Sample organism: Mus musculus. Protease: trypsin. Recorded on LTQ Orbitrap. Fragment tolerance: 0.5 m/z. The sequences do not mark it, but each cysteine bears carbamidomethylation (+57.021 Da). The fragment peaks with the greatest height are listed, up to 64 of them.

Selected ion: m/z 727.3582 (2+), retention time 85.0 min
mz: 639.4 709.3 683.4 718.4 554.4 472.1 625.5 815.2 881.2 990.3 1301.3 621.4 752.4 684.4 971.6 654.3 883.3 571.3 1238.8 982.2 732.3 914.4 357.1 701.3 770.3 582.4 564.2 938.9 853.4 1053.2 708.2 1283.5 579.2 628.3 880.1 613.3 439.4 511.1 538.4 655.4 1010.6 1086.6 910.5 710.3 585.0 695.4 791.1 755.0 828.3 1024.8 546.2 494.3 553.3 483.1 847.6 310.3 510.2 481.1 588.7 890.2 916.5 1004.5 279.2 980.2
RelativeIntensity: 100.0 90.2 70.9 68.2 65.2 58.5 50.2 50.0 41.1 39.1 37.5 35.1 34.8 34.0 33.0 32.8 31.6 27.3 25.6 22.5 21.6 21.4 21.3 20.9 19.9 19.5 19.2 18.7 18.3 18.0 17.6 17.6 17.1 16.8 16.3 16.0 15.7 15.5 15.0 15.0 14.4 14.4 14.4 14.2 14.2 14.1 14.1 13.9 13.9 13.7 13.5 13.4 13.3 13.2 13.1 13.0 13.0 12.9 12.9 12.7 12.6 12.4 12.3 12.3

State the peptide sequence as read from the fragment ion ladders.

The uncharged mass of the precursor at m/z 727.3582 (2+) is 1452.702 Da.

Series: y; read from: C-terminus; start: water plus a proton (19.018):
y ion 357.1: +338.1 = a stretch that the mass alone does not identify
y ion 472.1: +115.0 = D
y ion 571.3: +99.2 = V
y ion 815.2: +243.9 = a gap that may be D + E, or F + P, or L/I + M, or M(+15.99) + P (this step gives no order)
y ion 914.4: +99.2 = V
y ion 971.6: +57.2 = G
y ion 1086.6: +115.0 = D
MH+ exceeds the last y ion by 367.1, corresponding to a stretch that the mass alone does not identify

b series, read from the N-terminus, beginning at a proton (1.007):
b ion 483.1: +482.1 = a stretch that the mass alone does not identify
b ion 639.4: +156.3 = a gap that may be R, or G + V (this step gives no order)
b ion 770.3: +130.9 = M
b ion 883.3: +113.0 = L/I
b ion 982.2: +98.9 = V
b ion 1301.3: +319.1 = a gap that may be R + Y (this step gives no order)
The whole peptide (MH+ - H2O) lies 134.4 above the last b ion, matching a stretch that the mass alone does not identify

Between the cleavages of b 1301.3 and y 357.1, by the precursor mass: 203.7 = a gap that may be F + G, or G + M(+15.99) (this step gives no order)

Result: [367.1 Da]DGVMLVD[203.7 Da][134.4 Da], incomplete where a mass is shown. L stands for leucine or isoleucine, which have the same mass.

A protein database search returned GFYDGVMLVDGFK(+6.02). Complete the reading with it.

367.1: GFY, 367.153 by calculation
203.7: GF, 204.090 by calculation
134.4: K(+6.02), 134.115 by calculation
Its calculated mass is 1452.705 Da, and the precursor gives 1452.702.

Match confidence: very strong, 99%
Assigned peaks: y3 = 357.1; y4 = 472.1; b4 = 483.1; y5 = 571.3; y11(2+) = 625.5; b6 = 639.4; precursor-H2O(2+) = 718.4; b7 = 770.3; y7 = 815.2; b8 = 883.3; y8 = 914.4; y9 = 971.6; b9 = 982.2; y10 = 1086.6; b12-H2O = 1283.5; b12 = 1301.3